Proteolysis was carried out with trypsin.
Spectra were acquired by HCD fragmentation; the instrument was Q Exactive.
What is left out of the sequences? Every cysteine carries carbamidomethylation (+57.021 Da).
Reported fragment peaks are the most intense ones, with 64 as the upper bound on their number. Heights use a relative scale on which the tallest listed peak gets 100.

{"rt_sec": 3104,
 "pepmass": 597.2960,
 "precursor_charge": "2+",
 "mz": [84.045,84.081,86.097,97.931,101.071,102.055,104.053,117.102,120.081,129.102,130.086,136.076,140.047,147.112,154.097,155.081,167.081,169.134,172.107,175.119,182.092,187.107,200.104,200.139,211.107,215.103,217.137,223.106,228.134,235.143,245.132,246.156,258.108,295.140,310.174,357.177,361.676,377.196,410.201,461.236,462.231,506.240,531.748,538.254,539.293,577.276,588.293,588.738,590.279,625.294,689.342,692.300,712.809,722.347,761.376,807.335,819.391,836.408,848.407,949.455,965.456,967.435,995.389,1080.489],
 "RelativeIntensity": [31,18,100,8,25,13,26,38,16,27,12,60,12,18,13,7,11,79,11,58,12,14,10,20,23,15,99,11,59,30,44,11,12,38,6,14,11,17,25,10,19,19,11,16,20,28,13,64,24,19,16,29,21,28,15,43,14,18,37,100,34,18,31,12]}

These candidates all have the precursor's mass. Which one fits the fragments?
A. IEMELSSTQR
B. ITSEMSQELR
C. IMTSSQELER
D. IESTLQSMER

C
Matched b and y ions per candidate: 2 for A, 2 for B, 6 for C and 2 for D.

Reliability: 0.90
Explained peaks: 175.119 y1, 761.376 y6, 848.407 y7, 949.455 y8, 1080.489 y9, 245.132 b2, 531.748 y9-H2O²⁺, 217.137 a2, 588.293 p-H2O²⁺, 84.045 immonium E-H2O, 86.097 immonium L/I, 101.071 immonium Q, 102.055 immonium E, 104.053 immonium M
Apparently also in the isolation window: VQEFVEENAK/2 at m/z 596.80, with 147.112 y1, 228.134 b2, 357.177 b3, 461.236 y4, 590.279 y5, 689.342 y6, 836.408 y7, 965.456 y8